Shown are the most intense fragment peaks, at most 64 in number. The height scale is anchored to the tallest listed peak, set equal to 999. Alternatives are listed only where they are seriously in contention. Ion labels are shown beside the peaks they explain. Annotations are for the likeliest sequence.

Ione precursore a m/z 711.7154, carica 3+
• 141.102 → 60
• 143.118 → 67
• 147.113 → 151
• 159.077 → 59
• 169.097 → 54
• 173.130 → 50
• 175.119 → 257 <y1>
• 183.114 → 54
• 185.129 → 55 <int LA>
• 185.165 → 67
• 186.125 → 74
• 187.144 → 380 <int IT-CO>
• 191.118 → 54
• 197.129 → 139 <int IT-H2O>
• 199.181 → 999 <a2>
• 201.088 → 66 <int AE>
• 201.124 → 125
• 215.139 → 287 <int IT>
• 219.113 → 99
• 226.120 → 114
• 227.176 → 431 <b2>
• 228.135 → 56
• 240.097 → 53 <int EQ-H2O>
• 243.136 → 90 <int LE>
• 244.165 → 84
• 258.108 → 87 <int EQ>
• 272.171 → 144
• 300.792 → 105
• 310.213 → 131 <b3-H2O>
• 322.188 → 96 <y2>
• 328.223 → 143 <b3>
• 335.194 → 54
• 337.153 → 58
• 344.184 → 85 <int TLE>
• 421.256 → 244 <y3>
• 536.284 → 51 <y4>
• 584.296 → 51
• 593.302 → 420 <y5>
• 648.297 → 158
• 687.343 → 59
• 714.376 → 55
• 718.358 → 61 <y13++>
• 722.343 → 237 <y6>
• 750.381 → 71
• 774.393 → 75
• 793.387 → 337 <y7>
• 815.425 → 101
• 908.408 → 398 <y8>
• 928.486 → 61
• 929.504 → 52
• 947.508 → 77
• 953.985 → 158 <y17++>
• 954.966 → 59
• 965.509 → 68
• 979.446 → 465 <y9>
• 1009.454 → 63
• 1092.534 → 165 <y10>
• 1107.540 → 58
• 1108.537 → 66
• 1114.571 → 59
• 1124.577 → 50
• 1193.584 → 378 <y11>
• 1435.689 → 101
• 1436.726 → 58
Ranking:
1. LITLEQGK(+57.02)TLADAEGDVFR, likely
Neutral mass: 2132.124 Da

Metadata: The sample material stems from Rattus norvegicus. Sample conditions: strain: Sprague-Dawley; material: liver; treatment: disulfiram; dose: 100 mg/kg body weight; medium: standard diet; time: 12 weeks. Proteins were digested with trypsin. Acquisition: HCD on Q Exactive.